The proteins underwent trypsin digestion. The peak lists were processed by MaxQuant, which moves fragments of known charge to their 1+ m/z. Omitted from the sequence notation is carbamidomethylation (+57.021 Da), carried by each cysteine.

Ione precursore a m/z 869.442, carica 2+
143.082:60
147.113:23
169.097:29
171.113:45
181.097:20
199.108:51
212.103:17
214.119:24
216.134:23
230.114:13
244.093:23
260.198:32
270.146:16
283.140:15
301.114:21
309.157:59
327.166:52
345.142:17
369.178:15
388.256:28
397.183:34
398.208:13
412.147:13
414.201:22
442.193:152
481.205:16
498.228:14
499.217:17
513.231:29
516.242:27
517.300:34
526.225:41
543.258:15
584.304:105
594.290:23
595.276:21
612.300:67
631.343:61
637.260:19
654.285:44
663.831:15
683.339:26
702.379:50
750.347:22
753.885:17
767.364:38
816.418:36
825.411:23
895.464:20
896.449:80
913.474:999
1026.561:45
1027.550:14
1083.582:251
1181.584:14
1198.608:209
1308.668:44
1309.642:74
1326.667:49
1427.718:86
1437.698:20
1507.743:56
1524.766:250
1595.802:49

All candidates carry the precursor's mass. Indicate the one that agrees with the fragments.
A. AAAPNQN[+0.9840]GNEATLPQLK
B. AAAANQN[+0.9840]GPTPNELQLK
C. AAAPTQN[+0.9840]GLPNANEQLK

C fits best.

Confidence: 99%
Annotated peaks:
* 143.082 = b2+
* 147.113 = y1+
* 169.097 = AP internal
* 171.113 = GL internal
* 181.097 = PT-H2O internal
* 199.108 = PT internal
* 212.103 = PN internal
* 214.119 = b3+
* 230.114 = TQ internal
* 244.093 = QN[+0.9840] internal
* 260.198 = y2+
* 270.146 = APT internal
* 283.140 = PNA internal
* 301.114 = QN[+0.9840]G internal
* 309.157 = PTQ-H2O internal
* 327.166 = PTQ internal
* 345.142 = TQN[+0.9840] internal
* 388.256 = y3+
* 397.183 = PNAN internal
* 414.201 = QN[+0.9840]GL internal
* 442.193 = PTQN[+0.9840] internal
* 499.217 = PTQN[+0.9840]G internal
* 517.300 = y4+
* 526.225 = PNANE internal
* 612.300 = PTQN[+0.9840]GL internal
* 631.343 = y5+
* 654.285 = PNANEQ internal
* 663.831 = y12++
* 702.379 = y6+
* 753.885 = y14-H2O++
* 816.418 = y7+
* 825.411 = b9+
* 895.464 = y8-H2O+
* 896.449 = y8-NH3+
* 913.474 = y8+
* 1026.561 = y9+
* 1083.582 = y10+
* 1181.584 = y11-NH3+
* 1198.608 = y11+
* 1308.668 = y12-H2O+
* 1309.642 = y12-NH3+
* 1326.667 = y12+
* 1427.718 = y13+
* 1507.743 = y14-NH3+
* 1524.766 = y14+
* 1595.802 = y15+